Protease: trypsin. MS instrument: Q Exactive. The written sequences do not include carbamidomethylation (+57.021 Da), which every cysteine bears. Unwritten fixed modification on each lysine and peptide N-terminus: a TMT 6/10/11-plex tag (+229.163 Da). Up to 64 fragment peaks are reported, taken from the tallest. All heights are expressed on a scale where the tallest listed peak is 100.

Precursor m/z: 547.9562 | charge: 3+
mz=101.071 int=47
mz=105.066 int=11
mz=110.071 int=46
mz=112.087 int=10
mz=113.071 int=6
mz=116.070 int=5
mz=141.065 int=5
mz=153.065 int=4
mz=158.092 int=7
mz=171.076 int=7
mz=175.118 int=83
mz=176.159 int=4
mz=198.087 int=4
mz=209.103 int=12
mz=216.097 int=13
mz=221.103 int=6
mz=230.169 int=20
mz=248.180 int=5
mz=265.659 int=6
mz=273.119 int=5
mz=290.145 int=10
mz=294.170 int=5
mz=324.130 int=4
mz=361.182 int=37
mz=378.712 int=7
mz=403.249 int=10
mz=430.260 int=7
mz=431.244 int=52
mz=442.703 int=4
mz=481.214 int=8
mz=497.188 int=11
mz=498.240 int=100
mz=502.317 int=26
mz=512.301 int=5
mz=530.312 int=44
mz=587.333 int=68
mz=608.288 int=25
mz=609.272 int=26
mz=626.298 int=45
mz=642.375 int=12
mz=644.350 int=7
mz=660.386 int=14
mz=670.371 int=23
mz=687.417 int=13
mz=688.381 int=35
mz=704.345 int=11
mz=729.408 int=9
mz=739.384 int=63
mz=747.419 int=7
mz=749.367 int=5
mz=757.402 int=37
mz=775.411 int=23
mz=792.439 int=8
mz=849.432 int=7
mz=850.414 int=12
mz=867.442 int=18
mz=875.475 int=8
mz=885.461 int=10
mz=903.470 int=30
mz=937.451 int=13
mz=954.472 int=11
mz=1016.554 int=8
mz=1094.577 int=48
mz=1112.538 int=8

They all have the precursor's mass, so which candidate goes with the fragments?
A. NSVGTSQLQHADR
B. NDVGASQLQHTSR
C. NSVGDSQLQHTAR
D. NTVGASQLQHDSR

A (NSVGTSQLQHADR). Matches among the b and y ions: 16 for A, 1 for B, 5 for C and 1 for D.

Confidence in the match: very high, 99%
Marked peaks:
101.071: imm Q
110.071: imm H
112.087: imm R-NH3
158.092: y1-NH3+
175.118: y1+
198.087: int SQ-H2O
209.103: int HA
216.097: int SQ
230.169: intact tag
273.119: y2-NH3+
290.145: y2+
324.130: int HAD
361.182: y3+
403.249: a2+
431.244: b2+
481.214: y4-NH3+
498.240: y4+
502.317: a3+
512.301: b3-H2O+
530.312: b3+
587.333: b4+
608.288: y5-H2O+
609.272: y5-NH3+
626.298: y5+
660.386: a5+
670.371: b5-H2O+
688.381: b5+
739.384: y6+
747.419: a6+
757.402: b6-H2O+
775.411: b6+
849.432: y7-H2O+
850.414: y7-NH3+
867.442: y7+
875.475: a7+
885.461: b7-H2O+
903.470: b7+
937.451: y8-NH3+
954.472: y8+
1016.554: b8+
1112.538: y10+